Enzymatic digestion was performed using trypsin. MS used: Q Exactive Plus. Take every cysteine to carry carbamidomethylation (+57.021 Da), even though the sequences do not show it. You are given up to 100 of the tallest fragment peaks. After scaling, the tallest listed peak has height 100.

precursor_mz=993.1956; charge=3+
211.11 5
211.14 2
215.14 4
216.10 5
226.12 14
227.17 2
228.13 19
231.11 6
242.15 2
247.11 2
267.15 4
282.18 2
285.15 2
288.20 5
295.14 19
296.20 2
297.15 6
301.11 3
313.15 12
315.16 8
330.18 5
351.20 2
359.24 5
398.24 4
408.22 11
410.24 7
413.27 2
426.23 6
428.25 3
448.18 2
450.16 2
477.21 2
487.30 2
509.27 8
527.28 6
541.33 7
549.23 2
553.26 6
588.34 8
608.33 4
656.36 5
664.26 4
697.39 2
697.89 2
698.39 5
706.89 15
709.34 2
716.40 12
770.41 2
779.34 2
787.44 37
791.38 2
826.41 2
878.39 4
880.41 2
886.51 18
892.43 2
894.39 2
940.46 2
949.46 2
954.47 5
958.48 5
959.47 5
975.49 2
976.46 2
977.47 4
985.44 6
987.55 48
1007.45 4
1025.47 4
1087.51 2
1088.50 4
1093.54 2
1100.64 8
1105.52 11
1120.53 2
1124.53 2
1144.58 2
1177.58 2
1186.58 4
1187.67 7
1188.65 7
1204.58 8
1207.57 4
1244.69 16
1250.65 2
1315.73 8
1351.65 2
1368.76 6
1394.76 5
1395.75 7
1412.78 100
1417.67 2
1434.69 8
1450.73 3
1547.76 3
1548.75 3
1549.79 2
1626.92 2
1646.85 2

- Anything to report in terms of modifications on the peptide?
  Yes, the peptide has oxidation on M10.

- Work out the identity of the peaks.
  211.11 [b2-NH3] | 211.14 [internal IP] | 215.14 [internal TI] | 216.10 [internal QS] | 226.12 [internal PAG] | 227.17 [internal LL] | 228.13 [b2] | 247.11 [internal M[Oxidation]V] | 282.18 [internal IPA] | 288.20 [y2] | 297.15 [b3-H2O] | 313.15 [internal PAGS] | 315.16 [b3] | 359.24 [y3] | 410.24 [b4-H2O] | 426.23 [internal PAGSI] | 428.25 [b4] | 450.16 [internal SSQM[Oxidation]] | 487.30 [y4] | 527.28 [internal PAGSIT] | 541.33 [b5] | 588.34 [y5] | 656.36 [b6] | 697.89 [y14-H2O^2] | 698.39 [y6-H2O] | 706.89 [y14^2] | 716.40 [y6] | 770.41 [y7-NH3] | 787.44 [y7] | 886.51 [y8] | 940.46 [b9-H2O] | 958.48 [b9] | 987.55 [y9] | 1087.51 [b10-H2O] | 1088.50 [b10-NH3] | 1100.64 [y10] | 1105.52 [b10] | 1186.58 [b11-H2O] | 1187.67 [y11] | 1204.58 [b11] | 1244.69 [y12] | 1315.73 [y13] | 1351.65 [b12] | 1394.76 [y14-H2O] | 1395.75 [y14-NH3] | 1412.78 [y14] | 1434.69 [b13-H2O] | 1547.76 [b14-H2O] | 1548.75 [b14-NH3] | 1626.92 [y16]

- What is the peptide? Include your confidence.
  VQSLLDSSQM[Oxidation]VFTIPAGSITVAQTQALR
Confidence: near certain

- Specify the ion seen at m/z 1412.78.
  m/z 1412.78 is identified as y14, representing the last 14 residues (PAGSITVAQTQALR), charge 1+.

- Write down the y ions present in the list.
  y2, y3, y4, y5, y6, y7, y8, y9, y10, y11, y12, y13, y14 and y16.